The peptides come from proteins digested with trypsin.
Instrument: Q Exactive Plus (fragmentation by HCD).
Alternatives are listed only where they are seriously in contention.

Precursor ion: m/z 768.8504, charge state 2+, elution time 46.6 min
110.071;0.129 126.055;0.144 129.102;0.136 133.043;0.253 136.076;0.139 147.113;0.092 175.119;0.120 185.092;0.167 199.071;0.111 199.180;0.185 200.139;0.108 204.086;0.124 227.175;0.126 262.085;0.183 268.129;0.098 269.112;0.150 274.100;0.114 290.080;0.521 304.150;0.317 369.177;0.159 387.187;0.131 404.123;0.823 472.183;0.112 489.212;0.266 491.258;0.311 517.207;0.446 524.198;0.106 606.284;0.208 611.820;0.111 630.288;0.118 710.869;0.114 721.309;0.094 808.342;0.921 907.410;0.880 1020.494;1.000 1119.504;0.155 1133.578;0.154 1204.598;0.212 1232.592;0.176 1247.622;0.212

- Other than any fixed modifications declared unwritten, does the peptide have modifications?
  Yes. On the peptide: carbamidomethylation on C1.

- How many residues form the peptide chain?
  14 residues long.

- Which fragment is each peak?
  175.119 y1
491.258 y5
606.284 y6
721.309 y7
808.342 y8
907.410 y9
1020.494 y10
1133.578 y11
1247.622 y12
290.080 b2
404.123 b3
517.207 b4
630.288 b5
133.043 a1
262.085 a2
489.212 a4
199.180 IL-CO internal
227.175 IL internal
274.100 DGT internal

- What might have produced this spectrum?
  C[+57.0215]ENILVSDDGTGTR - high

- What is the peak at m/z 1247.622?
  Identity of m/z 1247.622: y12 - the last 12 residues (NILVSDDGTGTR), charge 1+.

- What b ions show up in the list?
  b2, b3, b4 and b5.

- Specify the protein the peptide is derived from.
  Kinase, CMGC RCK (GL50803_006700, A8BXS8, Giardia intestinalis), residues 133 to 146.